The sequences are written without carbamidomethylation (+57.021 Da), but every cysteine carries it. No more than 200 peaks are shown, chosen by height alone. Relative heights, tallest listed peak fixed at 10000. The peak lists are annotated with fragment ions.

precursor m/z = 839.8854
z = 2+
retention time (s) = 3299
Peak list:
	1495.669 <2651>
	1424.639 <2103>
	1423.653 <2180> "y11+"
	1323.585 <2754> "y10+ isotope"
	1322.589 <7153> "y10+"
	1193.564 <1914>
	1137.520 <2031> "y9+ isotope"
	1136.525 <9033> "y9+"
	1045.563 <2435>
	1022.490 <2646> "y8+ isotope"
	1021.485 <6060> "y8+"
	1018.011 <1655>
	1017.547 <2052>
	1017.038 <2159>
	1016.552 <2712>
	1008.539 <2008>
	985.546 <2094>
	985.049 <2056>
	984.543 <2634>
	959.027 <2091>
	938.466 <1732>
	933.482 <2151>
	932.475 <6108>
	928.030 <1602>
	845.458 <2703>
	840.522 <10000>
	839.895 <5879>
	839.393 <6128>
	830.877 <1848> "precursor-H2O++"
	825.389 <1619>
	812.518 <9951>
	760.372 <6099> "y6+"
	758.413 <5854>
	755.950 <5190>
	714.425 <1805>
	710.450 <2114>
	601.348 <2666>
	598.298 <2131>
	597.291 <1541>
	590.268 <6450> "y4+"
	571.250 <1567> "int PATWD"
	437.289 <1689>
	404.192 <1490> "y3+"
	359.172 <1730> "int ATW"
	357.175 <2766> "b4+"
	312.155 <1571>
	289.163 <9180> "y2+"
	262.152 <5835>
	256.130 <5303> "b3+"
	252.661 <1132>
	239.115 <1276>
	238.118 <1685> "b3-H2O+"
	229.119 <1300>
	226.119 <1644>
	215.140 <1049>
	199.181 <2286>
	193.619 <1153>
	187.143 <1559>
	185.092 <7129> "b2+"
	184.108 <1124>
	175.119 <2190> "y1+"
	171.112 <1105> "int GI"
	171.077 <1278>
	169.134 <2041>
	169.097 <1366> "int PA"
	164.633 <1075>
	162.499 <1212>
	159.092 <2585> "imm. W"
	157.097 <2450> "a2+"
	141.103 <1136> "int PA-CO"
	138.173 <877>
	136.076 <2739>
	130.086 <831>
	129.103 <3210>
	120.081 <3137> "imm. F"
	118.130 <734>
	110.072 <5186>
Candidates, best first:
- SPATWDNFGIWDNR | 0.99
Modifications: none | Monoisotopic mass: 1677.7536 Da | From protein: Protein phosphatase Mn(2+)-dependent 1K (PPM1K, Q8N3J5) | Position in protein: 57-70 | Species: Homo sapiens

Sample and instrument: Species sampled: Homo sapiens. Peptide fragmentation: HCD.